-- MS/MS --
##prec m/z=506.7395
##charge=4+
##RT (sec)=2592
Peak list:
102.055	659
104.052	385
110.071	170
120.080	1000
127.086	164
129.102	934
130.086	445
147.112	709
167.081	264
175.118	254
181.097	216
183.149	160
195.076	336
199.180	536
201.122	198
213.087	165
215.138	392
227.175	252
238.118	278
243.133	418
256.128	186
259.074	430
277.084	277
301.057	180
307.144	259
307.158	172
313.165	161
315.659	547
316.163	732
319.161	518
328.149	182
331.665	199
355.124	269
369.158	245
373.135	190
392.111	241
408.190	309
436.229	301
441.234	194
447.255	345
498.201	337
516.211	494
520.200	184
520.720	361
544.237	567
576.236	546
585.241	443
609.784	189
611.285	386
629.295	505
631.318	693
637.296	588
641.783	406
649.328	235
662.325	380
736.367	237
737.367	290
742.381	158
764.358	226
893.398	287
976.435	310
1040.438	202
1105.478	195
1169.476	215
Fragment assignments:
  147.11 y1+
  319.16 y3+
  447.26 y4+
  649.33 y5+
  764.36 y6+
  893.40 y7+
  1040.44 y8+
  520.72 y8++
  1169.48 y9+
  585.24 y9++
  641.78 y10++
  516.21 b5+
  629.30 b6+
  742.38 b7+
  129.10 y1-H2O+
  130.09 y1-NH3+
  631.32 y5-H2O+
  316.16 y5-H2O++
  976.44 y8-CH4SO+
  1105.48 y9-CH4SO+
  576.24 y9-H2O++
  609.78 y10-CH4SO++
  369.16 b4-H2O+
  498.20 b5-H2O+
  611.29 b6-H2O+
  238.12 internal GPT-H2O
  256.13 internal GPT
  328.15 internal PTE
  392.11 internal M(+15.99)ED
  441.23 internal PTEL
  102.06 Imm-E
  104.05 Imm-M
Hits:
1) MGPTELLIEM(+15.99)EDW(+15.99)KGDK	90%
Modified residues: oxidation on M10 and oxidation on W13 | Mass error: +0.5 ppm | Matched intensity: 55% | From protein: Fibrinogen beta chain (Fgb, Q8K0E8) | Position in protein: 325-341 | Protein's organism: Mus musculus | Stretches of unproven order: M1-E5, G15-D16

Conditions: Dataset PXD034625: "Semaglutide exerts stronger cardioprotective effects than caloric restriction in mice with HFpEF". Species sampled: Mus musculus. Recorded for this sample: material: blood plasma. Proteins were subjected to digestion with trypsin. Fragmentation by HCD.